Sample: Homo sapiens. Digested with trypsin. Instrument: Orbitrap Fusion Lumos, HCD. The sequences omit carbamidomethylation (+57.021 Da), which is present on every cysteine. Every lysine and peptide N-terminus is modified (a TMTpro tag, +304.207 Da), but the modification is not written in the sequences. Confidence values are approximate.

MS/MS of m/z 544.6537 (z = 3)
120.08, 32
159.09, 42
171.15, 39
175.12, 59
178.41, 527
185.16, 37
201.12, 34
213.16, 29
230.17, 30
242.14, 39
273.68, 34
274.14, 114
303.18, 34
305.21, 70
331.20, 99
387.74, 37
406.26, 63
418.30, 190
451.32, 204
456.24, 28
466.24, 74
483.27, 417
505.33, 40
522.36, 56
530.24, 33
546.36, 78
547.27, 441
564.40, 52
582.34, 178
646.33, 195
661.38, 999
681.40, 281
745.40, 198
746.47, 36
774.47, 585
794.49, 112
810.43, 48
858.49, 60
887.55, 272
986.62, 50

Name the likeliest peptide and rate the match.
{"LQDLLVVPM[Oxidation]QR": "99%"}

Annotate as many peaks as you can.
{"y1": 175.12, "y2": 303.18, "y4": 547.27, "y4(2+)": 274.14, "y5": 646.33, "y6": 745.40, "y7": 858.49, "b1": 418.30, "b2": 546.36, "b3": 661.38, "b4": 774.47, "b5": 887.55, "b6": 986.62, "y4-CH4SO": 483.27, "y4-NH3": 530.24, "y4-CH4SO(2+)": 242.14, "y5-CH4SO": 582.34, "y6-CH4SO": 681.40, "y7-CH4SO": 794.49, "a4": 746.47, "LV-CO internal": 185.16, "LV internal": 213.16, "tag ion": 305.21}

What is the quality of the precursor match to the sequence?
The expected m/z is 544.6540, making the error -0.5 ppm.